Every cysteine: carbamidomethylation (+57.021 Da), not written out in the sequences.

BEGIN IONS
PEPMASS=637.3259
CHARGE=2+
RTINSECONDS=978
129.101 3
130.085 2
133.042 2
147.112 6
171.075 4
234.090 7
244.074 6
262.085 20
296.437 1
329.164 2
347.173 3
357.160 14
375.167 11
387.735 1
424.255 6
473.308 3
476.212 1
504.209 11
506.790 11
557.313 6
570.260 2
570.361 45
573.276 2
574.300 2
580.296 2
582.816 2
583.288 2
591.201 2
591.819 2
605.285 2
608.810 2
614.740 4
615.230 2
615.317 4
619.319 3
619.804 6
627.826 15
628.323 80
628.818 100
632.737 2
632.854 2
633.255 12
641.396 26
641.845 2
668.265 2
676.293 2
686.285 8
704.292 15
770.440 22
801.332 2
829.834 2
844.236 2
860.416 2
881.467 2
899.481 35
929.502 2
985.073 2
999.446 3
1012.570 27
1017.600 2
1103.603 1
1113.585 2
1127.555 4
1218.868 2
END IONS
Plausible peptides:
  CTIEEAPPTKK, probability 99%
Molecular formula: C54H92N14O19S
Monoisotopic mass: 1272.6384 Da
Explained intensity: 85%
Backbone bonds with an ion: 9 of 10
Measured neutral mass: 1272.637 Da
Order taken from the database: P8-T9
Fragment assignments:
129.101  y1-H2O
130.085  y1-NH3
133.042  a1
147.112  y1
234.090  a2
244.074  b2-H2O
262.085  b2
347.173  a3
357.160  b3-H2O
375.167  b3
424.255  int(PPTK)
473.308  y4
504.209  b4
506.790  y9++
557.313  y10++
570.361  y5
628.323  precursor-H2O++
628.818  precursor-NH3++
633.255  b5
641.396  y6
676.293  a6
686.285  b6-H2O
704.292  b6
770.440  y7
801.332  b7
881.467  y8-H2O
899.481  y8
999.446  b9
1012.570  y9
1127.555  b10

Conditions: Conditions of this sample: run type: standard. Fragmentation = HCD. Source: synthetic peptides.